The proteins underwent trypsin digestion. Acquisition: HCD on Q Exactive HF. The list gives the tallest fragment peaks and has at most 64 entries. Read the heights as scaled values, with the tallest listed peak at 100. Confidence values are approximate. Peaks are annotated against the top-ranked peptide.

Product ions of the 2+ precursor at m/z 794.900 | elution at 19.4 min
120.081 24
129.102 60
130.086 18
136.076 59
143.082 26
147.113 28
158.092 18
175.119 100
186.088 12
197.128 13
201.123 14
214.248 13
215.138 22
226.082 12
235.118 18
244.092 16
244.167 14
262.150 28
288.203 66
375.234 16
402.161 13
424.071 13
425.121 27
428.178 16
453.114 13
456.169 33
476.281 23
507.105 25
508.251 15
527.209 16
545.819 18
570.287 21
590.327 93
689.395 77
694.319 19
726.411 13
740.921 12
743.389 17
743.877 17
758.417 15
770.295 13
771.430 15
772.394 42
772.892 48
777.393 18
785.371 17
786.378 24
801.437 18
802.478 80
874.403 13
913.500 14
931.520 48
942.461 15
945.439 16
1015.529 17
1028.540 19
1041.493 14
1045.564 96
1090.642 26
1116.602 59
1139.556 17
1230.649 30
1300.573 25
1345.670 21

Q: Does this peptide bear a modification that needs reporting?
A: No, none.

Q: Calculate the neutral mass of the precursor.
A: Applying (m/z − 1.00728) × 2 yields 1587.785 Da.

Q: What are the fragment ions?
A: [(175.119, "y1 +R"), (262.150, "y2 +S"), (375.234, "y3 +L"), (476.281, "y4 +T"), (590.327, "y5 +N"), (689.395, "y6 +V"), (802.478, "y7 +L"), (931.520, "y8 +E"), (1045.564, "y9 +N"), (1116.602, "y10 +A"), (1230.649, "y11 +N"), (1345.670, "y12 +D"), (143.082, "b2 +AA"), (158.092, "y1-NH3"), (1028.540, "y9-NH3"), (456.169, "b5-NH3"), (527.209, "b6-NH3"), (770.295, "b8-NH3"), (186.088, "int(NA)"), (197.128, "int(TL-H2O)"), (201.123, "int(LS)"), (215.138, "int(TL)"), (226.082, "int(NE-H2O)"), (244.092, "int(NE)"), (402.161, "int(ATDN)")]

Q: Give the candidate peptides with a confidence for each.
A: AATDNANELVNTLSR
Match confidence: 99%
Competing matches: -